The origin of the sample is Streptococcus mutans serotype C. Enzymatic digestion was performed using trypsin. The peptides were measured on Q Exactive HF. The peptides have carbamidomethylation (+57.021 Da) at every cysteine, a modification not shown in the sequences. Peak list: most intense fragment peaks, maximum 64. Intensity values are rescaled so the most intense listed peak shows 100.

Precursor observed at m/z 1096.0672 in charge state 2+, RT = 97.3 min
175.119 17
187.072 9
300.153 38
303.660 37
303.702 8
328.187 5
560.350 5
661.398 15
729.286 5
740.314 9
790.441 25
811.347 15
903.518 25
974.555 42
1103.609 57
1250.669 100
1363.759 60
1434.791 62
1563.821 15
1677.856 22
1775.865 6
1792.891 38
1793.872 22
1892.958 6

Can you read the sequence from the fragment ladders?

A precursor at m/z 1096.0672 with charge 2+ means a neutral mass of 2190.120 Da.

y series, reading in from the C-terminus, initial value water plus a proton (19.018):
y1 175.119: +156.101 = R
y 560.350: +385.231 = a stretch of undetermined residues
y 661.398: +101.048 = T
y 790.441: +129.043 = E
y 903.518: +113.077 = L/I
y 974.555: +71.037 = A
y 1103.609: +129.054 = E
y 1250.669: +147.060 = F
y 1363.759: +113.090 = L/I
y 1434.791: +71.032 = A
y 1563.821: +129.030 = E
y 1677.856: +114.035 = N
y 1792.891: +115.035 = D
The whole peptide (MH+) lies 398.24 above the last y ion, matching a stretch of undetermined residues

Take a proton (1.007) as the start and read the b series from the N-terminus:
b 187.072: +186.065 = a mass that would fit W, or A + D, or E + G
b 300.153: +113.081 = L/I

The complement of y 1792.891 lies 99.09 from b 300.153: V

Partial sequence: <gap 186.065>LVDNEALFEALET<gap 385.231>R. I and L are not distinguished.

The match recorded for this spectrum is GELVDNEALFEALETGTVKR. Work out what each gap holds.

186.065: GE, 186.064 by calculation
385.231: GTVK, 385.233 by calculation
The peptide's calculated mass is 2190.117 Da.

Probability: 99%
Fragment ions: 175.12: y1 | 187.07: b2 | 300.15: b3 | 328.19: internal LVD | 560.35: y5 | 661.40: y6 | 740.31: b7-NH3 | 790.44: y7 | 811.35: b8-NH3 | 903.52: y8 | 974.56: y9 | 1103.61: y10 | 1250.67: y11 | 1363.76: y12 | 1434.79: y13 | 1563.82: y14 | 1677.86: y15 | 1775.87: y16-NH3 | 1792.89: y16